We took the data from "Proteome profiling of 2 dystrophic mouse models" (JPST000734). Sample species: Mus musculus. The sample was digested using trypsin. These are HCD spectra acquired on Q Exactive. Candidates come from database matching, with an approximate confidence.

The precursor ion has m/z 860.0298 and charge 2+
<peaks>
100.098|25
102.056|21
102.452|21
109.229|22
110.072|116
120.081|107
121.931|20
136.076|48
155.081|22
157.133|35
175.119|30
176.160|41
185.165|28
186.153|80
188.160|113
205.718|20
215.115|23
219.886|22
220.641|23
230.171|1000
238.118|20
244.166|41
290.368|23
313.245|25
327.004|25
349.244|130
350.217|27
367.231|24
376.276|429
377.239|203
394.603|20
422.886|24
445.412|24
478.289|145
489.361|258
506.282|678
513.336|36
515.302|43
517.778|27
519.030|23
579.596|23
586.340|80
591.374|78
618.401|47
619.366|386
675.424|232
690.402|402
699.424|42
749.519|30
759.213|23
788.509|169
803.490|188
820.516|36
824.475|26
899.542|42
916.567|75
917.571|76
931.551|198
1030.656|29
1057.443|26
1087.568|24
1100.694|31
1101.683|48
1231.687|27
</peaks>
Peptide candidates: {"[TMT6plex]-FELALQLGELK[TMT6plex]": "99%"}
Precursor mass error: +3.9 ppm
Bond coverage: 10 of 10
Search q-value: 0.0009
Protein match: Coatomer subunit beta' (Copb2, O55029)
Taxon: Mus musculus
Order taken from the database: none
Matched peaks:
102.056,imm E
120.081,imm F
230.171,whole tag
349.244,a1
376.276,y1
377.239,b1
478.289,a2
489.361,y2
506.282,b2
591.374,a3
618.401,y3
619.366,b3
675.424,y4
690.402,b4
788.509,y5
803.490,b5
899.542,y6-NH3
916.567,y6
917.571,y6 13C
931.551,b6
1100.694,y8